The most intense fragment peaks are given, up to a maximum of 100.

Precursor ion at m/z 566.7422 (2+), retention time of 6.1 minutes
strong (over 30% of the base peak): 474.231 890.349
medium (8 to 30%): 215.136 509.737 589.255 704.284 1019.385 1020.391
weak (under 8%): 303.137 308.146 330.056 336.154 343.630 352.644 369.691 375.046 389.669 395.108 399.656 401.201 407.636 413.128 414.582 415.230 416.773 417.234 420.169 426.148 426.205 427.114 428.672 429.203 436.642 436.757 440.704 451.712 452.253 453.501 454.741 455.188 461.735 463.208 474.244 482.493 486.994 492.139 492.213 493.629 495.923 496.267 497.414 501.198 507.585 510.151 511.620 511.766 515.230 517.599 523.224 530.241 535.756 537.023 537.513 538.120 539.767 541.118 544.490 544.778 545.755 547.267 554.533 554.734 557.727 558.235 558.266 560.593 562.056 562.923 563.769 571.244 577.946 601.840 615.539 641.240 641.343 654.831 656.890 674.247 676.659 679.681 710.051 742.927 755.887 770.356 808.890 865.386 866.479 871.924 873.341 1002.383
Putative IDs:
- LEGEDDPDRS (firm)
Mods: none; Monoisotopic mass: 1131.4680 Da; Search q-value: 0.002; Protein match: Chromogranin-A (Chga, P26339); Protein positions: 374-383; Organism: Mus musculus
Fragment matches:
  474.23 y4
  589.26 y5 +D
  704.28 y6 +D
  352.64 y6^2
  890.35 y8 +GE
  1019.39 y9 +E
  429.20 b4
  571.24 y5-H2O
  1002.38 y9-NH3
  501.20 y9-H2O^2
  641.24 b6-H2O
  215.14 a2
  401.20 a4
  557.73 p-H2O^2
  558.24 p-NH3^2

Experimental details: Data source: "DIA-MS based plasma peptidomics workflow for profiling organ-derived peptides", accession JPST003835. The sample was sourced from Mus musculus. Sample details: material: cerebellum; extract: endogenous peptide extract. Sample preparation did not include digestion with a protease. The data come from timsTOF HT.